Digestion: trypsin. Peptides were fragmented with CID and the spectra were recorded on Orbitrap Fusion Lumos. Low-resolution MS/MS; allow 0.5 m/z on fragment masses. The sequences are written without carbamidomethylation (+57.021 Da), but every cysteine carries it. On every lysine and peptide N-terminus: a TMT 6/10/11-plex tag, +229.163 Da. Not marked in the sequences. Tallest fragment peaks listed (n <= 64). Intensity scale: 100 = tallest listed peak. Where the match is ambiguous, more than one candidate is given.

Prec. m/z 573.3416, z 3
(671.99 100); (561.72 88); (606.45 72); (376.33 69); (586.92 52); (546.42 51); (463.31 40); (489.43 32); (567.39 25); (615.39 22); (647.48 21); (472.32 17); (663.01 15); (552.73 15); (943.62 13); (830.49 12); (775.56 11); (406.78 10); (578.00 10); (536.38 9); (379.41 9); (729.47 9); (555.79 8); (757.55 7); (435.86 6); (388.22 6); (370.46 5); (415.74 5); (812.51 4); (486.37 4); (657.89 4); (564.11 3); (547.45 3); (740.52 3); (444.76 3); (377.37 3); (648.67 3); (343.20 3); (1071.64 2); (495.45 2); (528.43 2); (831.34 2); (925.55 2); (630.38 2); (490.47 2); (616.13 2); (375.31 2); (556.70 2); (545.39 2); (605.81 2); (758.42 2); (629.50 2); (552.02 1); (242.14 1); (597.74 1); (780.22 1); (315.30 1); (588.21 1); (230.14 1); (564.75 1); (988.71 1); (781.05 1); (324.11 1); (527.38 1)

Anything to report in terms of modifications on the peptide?
Negative.

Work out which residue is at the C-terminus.
Lysine, K.

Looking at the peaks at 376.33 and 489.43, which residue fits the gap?
Gap 113.10: leucine or isoleucine (L/I), residue mass 113.08.

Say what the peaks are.
m/z 376.33: y1
m/z 489.43: y2
m/z 546.42: y3
m/z 647.48: y4
m/z 775.56: y5
m/z 388.22: y5^2+
m/z 444.76: y6^2+
m/z 495.45: y7^2+
m/z 729.47: b5
m/z 830.49: b6
m/z 415.74: b6^2+
m/z 943.62: b7
m/z 472.32: b7^2+
m/z 1071.64: b8
m/z 586.92: b9^2+
m/z 615.39: b10^2+
m/z 671.99: b11^2+
m/z 528.43: y3-H2O
m/z 757.55: y5-H2O
m/z 435.86: y6-H2O^2+
m/z 486.37: y7-H2O^2+
m/z 812.51: b6-H2O
m/z 406.78: b6-H2O^2+
m/z 463.31: b7-H2O^2+
m/z 578.00: b9-H2O^2+
m/z 606.45: b10-H2O^2+
m/z 663.01: b11-H2O^2+
m/z 567.39: precursor-H2O^3+
m/z 377.37: y1 13C
m/z 490.47: y2 13C
m/z 547.45: y3 13C
m/z 648.67: y4 13C
m/z 758.42: y5-H2O 13C
m/z 831.34: b6 13C

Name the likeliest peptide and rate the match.
AAEEVTLQTGIK - 0.99